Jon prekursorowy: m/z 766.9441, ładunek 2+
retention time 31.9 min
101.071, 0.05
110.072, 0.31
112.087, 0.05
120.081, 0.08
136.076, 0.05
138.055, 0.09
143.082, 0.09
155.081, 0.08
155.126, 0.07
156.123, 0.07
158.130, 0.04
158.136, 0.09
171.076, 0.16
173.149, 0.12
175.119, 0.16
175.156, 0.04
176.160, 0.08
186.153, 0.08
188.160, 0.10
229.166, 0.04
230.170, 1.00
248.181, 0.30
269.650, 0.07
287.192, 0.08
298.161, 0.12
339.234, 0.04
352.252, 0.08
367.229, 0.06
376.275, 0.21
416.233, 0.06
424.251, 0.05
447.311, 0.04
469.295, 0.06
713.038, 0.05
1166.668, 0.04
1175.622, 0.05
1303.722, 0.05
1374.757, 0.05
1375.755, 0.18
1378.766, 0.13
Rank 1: [TMT6plex]-HTSLGPLEAK[TMT6plex] plus a sodium ion in place of a proton (+21.982 Da), site not determined (confidence 40%)
Neutral mass: 1531.874 Da
What each peak is: imm H (110.07), whole tag (230.17), a1 (339.23), b1 (367.23), y1 (376.28), y6-H2O++ (424.25), y2 (447.31), y9 (1166.67)

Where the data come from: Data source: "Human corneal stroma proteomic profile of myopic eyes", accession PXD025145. Sampled organism(s): Homo sapiens. Sample details: run type: fraction series; material: corneal stroma tissue (surgical lenticule); clinical group: myopia; tmt channels: low myopia (3 pools) and high myopia (3 pools); fraction: fraction 8. Protease: trypsin. Fragmentation was carried out by HCD, with Q Exactive as the instrument.